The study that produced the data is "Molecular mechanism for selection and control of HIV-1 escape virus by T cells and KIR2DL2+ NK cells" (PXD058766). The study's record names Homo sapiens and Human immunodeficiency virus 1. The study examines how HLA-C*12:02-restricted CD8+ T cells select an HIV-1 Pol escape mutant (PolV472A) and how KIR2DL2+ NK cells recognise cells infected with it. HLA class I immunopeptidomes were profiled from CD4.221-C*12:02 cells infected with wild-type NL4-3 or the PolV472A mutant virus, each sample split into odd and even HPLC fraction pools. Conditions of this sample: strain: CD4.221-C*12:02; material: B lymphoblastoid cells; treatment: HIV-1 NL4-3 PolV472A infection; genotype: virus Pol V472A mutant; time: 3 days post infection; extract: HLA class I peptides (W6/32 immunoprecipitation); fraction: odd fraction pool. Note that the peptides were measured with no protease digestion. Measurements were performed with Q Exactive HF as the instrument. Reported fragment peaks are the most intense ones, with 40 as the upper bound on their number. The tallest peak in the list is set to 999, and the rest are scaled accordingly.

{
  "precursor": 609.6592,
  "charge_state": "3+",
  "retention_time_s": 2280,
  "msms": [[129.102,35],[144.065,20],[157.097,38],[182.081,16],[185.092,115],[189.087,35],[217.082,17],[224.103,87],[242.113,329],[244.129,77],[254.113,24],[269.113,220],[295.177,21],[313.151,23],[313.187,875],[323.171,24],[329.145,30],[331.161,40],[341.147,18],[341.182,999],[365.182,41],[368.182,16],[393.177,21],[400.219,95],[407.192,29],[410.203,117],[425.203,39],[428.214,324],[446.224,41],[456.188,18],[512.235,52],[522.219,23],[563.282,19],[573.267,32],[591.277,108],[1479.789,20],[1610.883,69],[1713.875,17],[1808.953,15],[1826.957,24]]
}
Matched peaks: 1610.883 y15; 217.082 b2; 189.087 a2; 1826.957 parent
Shortlist:
* DTGSYRAQISTKTSAKL (low)